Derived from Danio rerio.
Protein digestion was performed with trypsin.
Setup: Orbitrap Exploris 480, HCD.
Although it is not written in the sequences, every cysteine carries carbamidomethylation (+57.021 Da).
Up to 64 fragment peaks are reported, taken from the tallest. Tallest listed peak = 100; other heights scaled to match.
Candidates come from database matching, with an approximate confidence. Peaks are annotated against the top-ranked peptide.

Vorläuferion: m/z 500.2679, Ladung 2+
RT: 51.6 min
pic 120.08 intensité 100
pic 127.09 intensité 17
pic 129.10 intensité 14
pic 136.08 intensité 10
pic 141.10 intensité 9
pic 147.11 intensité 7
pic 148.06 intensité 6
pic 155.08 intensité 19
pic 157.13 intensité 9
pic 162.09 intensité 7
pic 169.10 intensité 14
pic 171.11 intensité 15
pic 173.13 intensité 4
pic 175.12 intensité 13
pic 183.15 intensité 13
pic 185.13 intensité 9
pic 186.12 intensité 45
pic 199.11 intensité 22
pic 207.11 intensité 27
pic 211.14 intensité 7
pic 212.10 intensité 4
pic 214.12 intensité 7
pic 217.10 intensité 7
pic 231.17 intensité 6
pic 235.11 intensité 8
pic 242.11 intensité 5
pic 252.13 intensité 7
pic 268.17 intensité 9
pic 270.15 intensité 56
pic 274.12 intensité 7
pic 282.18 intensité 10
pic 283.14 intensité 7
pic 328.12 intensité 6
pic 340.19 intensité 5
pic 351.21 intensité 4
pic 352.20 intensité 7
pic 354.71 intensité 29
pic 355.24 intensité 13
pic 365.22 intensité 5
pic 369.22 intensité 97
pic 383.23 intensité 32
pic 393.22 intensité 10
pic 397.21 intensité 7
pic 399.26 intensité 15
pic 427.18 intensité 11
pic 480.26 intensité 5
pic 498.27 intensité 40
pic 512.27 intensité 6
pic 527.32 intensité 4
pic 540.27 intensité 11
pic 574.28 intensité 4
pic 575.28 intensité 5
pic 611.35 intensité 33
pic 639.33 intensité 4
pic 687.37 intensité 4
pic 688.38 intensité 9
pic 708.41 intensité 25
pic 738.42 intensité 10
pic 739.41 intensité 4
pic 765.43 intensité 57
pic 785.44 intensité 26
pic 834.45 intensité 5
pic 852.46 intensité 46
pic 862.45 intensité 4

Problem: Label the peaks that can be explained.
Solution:
  175.12 y1
  369.22 y3
  498.27 y4
  611.35 y5
  708.41 y6
  354.71 y6(2+)
  765.43 y7
  852.46 y8
  235.11 b2
  351.21 y3-H2O
  352.20 y3-NH3
  480.26 y4-H2O
  834.45 y8-H2O
  217.10 b2-H2O
  274.12 b3-H2O
  207.11 a2
  127.09 int GP-CO
  155.08 int GP
  183.15 int PL-CO
  211.14 int PL
  242.11 int SGP
  268.17 int GPL
  340.19 int PLE
  397.21 int GPLE
  120.08 imm F

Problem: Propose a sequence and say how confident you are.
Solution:
1. FSGPLEPPR | very high

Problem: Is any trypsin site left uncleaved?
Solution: Zero missed sites.

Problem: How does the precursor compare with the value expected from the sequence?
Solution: +2.7 ppm, based on a calculated m/z of 500.2665.

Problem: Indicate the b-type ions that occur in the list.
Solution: b2.

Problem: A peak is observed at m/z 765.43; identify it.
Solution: The peak at m/z 765.43 is assigned to y7, which represents the last 7 residues (GPLEPPR), charge 1+.